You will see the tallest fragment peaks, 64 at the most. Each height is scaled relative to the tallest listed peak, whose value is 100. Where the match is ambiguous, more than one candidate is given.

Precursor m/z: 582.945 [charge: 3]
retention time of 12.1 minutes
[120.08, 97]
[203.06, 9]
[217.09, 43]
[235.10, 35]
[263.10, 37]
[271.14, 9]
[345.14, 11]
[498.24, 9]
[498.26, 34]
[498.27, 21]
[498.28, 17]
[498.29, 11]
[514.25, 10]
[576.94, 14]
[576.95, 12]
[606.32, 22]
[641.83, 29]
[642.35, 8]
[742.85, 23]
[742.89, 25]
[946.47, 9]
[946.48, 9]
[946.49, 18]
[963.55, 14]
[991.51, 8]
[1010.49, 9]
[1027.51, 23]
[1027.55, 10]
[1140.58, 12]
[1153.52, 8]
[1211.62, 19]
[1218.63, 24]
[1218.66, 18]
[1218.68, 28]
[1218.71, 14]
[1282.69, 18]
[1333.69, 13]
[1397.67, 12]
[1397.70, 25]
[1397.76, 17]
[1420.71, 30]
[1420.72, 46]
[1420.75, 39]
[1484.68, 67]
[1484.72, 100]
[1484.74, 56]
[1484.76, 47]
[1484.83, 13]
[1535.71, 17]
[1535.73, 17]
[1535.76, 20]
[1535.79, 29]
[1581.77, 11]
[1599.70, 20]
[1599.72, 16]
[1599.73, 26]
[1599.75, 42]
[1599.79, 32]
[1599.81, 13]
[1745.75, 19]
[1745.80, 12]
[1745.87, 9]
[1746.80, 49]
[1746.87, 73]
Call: FDSDAAIPRM[Oxidation]EPREP
Confidence: very high, 99%
PTMs: oxidation on M10; Molecular formula: C74H115N21O26S; Calculated mass: 1745.8043 Da; Matched intensity: 48%; Source protein: HLA class I histocompatibility antigen, alpha chain F (HLA-F, P30511); Observed mass: 1745.813 Da; Stretches of unproven order: P8-E11, P12-P15
Assigned peaks: 1484.72 y(13); 120.08 F immonium; 1484.68 b(13)-H2O; 1746.80 p; 1420.72 y(13)-CH4SO; 1599.75 y(14); 263.10 b(2); 235.10 a(2); 641.83 y(11)++; 742.85 y(13)++; 1027.51 y(8); 606.32 y(10)++; 498.27 y(4); 1535.76 y(14)-CH4SO; 1211.62 y(10); 1282.69 y(11); 1218.66 y(11)-CH4SO; 576.94 p-H2O+++; 1333.69 y(12)-CH4SO; 1140.58 y(9); 1397.67 y(12); 1581.77 y(14)-H2O; 345.14 int SDAA; 514.25 y(8)++; 1010.49 y(8)-NH3

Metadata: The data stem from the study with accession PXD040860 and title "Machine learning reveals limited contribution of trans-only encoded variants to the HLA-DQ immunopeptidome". Sample species: Homo sapiens. The sample: run type: fraction series; strain: IHW09031; material: HLA-homozygous B lymphoblastoid cells; medium: RPMI with 15% fetal bovine serum and sodium pyruvate; extract: HLA-DQ-bound peptides (SPVL3 antibody affinity eluate); fraction: RP-HPLC fraction 20. Proteolytic digestion was not part of the sample preparation. Mass spectrometer: TripleTOF 5600.